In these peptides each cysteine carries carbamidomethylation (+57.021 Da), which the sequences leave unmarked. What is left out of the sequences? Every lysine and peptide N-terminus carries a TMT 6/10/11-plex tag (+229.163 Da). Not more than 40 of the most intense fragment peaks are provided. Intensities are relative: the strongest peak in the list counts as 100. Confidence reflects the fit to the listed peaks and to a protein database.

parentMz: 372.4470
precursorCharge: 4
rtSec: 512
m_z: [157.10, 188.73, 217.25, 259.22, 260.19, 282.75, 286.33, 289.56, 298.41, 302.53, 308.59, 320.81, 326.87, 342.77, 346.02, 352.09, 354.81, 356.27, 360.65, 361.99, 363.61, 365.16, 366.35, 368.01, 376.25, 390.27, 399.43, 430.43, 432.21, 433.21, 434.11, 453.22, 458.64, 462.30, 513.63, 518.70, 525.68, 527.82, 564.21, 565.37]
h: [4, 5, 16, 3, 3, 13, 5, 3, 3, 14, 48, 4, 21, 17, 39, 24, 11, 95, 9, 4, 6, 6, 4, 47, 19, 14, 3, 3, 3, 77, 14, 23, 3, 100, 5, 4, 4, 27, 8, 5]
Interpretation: M[Oxidation]GHAHSGMGK
Chance of being right: 99%
Mods: oxidation on M1
Neutral mass: 1485.759 Da
Peak labels: y2 2+ (217.25), y3 2+ or y6 3+ (282.75), b7 3+ (308.59), y8 3+ or b8 3+ (352.09), y5 2+ (354.81), precursor-H2O 4+ (368.01), y1 (376.25), b5 2+ (390.27), y2 (433.21), b7-H2O 2+ (453.22), y7 2+ (458.64), b7 2+ (462.30), y3 (564.21)

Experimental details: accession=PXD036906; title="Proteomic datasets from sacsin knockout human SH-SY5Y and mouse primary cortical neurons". Origin (species): Mus musculus. The protease used was trypsin. Fragmentation type: CID. Fragment tolerance: 0.5 m/z.